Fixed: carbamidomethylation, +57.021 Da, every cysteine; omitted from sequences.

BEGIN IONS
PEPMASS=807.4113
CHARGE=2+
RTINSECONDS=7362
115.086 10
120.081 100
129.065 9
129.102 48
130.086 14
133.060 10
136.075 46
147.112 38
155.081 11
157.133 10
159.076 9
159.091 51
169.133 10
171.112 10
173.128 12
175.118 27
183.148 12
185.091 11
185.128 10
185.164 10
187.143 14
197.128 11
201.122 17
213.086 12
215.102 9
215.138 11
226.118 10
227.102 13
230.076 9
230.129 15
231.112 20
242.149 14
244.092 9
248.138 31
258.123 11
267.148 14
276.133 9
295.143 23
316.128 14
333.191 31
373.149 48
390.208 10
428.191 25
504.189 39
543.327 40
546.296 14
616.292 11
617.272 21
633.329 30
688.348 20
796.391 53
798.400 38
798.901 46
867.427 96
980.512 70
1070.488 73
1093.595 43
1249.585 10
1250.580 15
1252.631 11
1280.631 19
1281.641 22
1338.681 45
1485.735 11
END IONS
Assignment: QFGGMLLAYSGVQSR
P(correct): 99%
Formula: C71H112N20O21S
Intensity explained: 53%
Bonds covered: 10 of 14
Protein match: Calcium uptake protein 1, mitochondrial (MICU1, A0A671YSS3)
Organism: Sparus aurata
Ions assigned:
mz,ion
120.08,F immonium
867.43,y8
980.51,y9
796.39,y7
373.15,b4-NH3
798.90,parent-H2O(2+) M+1
136.08,Y immonium
1338.68,y13
1093.60,y10
504.19,b5-NH3
798.40,parent-H2O(2+)
248.14,a2
633.33,y6
175.12,y1
617.27,b6-NH3
546.30,y5
316.13,b3-NH3
616.29,b6-H2O
1485.74,y14
258.12,b2-H2O
390.21,y3
185.13,internal-LA
157.13,internal-LA-CO
276.13,b2

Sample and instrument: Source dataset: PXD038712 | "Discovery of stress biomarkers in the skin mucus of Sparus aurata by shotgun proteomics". The sample was taken from Sparus aurata. Sample conditions: material: skin mucus; treatment: hypoxia. Digestion of the proteins employed trypsin. Which instrument? Q Exactive.